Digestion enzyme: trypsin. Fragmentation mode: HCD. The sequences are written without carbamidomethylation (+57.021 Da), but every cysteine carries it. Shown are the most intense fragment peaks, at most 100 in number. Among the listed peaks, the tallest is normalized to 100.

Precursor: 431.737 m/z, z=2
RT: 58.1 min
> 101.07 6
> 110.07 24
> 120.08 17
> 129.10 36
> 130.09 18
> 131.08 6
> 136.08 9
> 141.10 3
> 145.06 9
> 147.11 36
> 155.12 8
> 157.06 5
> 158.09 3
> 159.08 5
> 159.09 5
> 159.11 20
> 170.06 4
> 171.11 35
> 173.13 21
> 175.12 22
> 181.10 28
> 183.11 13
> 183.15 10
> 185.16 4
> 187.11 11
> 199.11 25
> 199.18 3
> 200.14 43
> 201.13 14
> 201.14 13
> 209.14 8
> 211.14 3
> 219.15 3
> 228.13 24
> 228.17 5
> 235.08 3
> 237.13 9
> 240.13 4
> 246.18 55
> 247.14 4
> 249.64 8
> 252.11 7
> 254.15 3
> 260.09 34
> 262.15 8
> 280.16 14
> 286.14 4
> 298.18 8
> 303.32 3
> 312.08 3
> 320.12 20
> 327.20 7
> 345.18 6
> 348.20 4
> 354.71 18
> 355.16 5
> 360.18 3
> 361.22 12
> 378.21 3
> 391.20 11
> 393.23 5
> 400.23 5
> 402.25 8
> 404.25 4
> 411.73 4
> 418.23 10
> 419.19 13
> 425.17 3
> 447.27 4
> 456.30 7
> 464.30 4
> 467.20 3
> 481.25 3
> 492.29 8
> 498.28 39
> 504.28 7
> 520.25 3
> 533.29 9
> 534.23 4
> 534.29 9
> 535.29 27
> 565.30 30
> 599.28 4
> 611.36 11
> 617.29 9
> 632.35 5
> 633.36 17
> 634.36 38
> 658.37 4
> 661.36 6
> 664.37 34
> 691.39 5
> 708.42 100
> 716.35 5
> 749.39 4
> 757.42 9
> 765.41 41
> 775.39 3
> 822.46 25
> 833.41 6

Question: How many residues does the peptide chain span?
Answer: The peptide has 8 residues.

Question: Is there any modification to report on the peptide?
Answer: No.

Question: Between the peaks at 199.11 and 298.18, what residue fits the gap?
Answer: That is a gap of 99.07, so it matches valine (V) (residue mass 99.07).

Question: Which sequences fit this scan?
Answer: PTVFGDVK
Confidence in the match: 99%

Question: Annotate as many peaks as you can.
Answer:
ion	m/z
imm. F	120.08
y1-H2O	129.10
y1-NH3	130.09
y1	147.11
a2	171.11
b2-H2O	181.10
b2	199.11
y2-H2O	228.17
y2	246.18
b3-H2O	280.16
b3	298.18
internal-FGD	320.12
y4	418.23
y5	565.30
b6-H2O	599.28
b6	617.29
y6	664.37
y7	765.41

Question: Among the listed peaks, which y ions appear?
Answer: y1, y2, y4, y5, y6 and y7.

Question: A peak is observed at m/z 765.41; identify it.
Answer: The annotation at m/z 765.41 is y7, which stands for the last 7 residues (TVFGDVK), charge 1+.